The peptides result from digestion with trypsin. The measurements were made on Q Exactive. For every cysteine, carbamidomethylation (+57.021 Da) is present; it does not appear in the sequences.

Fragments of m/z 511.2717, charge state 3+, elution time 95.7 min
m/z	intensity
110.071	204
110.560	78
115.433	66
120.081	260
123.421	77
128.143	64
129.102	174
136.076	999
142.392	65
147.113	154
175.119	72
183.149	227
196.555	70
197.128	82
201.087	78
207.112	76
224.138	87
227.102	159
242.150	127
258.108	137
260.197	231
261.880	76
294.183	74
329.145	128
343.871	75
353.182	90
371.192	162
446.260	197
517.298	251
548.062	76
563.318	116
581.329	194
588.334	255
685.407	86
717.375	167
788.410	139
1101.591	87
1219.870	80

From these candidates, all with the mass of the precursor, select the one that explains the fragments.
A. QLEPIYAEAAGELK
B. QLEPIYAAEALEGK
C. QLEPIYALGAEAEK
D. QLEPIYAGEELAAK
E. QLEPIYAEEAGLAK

Option A.

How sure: 99%
What each peak is:
  136.076 Imm-Y
  588.334 y6
  517.298 y5
  260.197 y2
  446.260 y4
  581.329 b5
  129.102 y1-H2O
  717.375 y7
  371.192 b3
  227.102 int. EP
  147.113 y1
  788.410 y8
  258.108 int. AGE
  329.145 int. EAAG
  242.150 b2
  563.318 b5-H2O
  353.182 b3-H2O
  224.138 b2-H2O
  201.087 int. AE